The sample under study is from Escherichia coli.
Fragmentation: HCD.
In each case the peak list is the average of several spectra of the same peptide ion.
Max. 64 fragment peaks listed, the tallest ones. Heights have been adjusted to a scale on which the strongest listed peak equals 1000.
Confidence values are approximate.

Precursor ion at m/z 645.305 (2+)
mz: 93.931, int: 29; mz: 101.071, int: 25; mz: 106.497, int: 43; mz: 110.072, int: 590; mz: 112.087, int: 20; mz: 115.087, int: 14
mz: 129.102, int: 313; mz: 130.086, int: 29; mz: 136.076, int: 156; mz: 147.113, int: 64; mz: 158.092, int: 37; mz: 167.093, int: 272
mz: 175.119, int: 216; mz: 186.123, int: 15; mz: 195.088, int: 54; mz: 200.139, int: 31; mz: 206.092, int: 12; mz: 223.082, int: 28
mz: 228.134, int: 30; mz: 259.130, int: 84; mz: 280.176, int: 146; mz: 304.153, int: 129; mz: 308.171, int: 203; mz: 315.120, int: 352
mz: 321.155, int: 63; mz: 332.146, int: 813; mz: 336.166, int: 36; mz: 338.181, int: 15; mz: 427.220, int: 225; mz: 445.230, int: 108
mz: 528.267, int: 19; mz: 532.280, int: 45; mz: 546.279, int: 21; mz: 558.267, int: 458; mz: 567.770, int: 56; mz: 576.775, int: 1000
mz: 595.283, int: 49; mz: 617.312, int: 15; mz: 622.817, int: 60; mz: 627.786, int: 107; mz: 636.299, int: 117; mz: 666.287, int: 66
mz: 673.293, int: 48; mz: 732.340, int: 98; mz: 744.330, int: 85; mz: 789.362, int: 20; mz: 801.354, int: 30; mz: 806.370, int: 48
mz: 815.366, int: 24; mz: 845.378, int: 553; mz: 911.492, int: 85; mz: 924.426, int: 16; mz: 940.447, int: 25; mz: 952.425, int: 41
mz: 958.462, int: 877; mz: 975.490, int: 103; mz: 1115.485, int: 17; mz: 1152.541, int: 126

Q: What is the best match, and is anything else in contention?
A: HH[+57.0215]ITADGYYR
Confidence: 90%
Could also be: H[+57.0215]HITADGYYR, 10%
The doubt is over which residue is modified.

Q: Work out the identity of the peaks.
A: y1 +R = 175.119, y2 +Y = 338.181, y4 +GY = 558.267, y5 +D = 673.293, y6 +A = 744.330, y7 +T = 845.378, y8 +I = 958.462, y9 +H[+57.0215] = 1152.541, y9++ = 576.775, b2 +HH[+57.0215] = 332.146, b3 +I = 445.230, b4 +T = 546.279, b5 +A = 617.312, b6 +D = 732.340, b7 +G = 789.362, b8 +Y = 952.425, b9 +Y = 1115.485, y1-NH3 = 158.092, y2-NH3 = 321.155, y8-H2O = 940.447, y9-H2O++ = 567.770, b3-H2O = 427.220, b4-H2O = 528.267, a2 = 304.153, a8 = 924.426, prec-H2O++ = 636.299, internal H[+57.0215]I-CO = 280.176, internal H[+57.0215]I = 308.171, immonium H = 110.072, immonium R-NH3 = 112.087, immonium Y = 136.076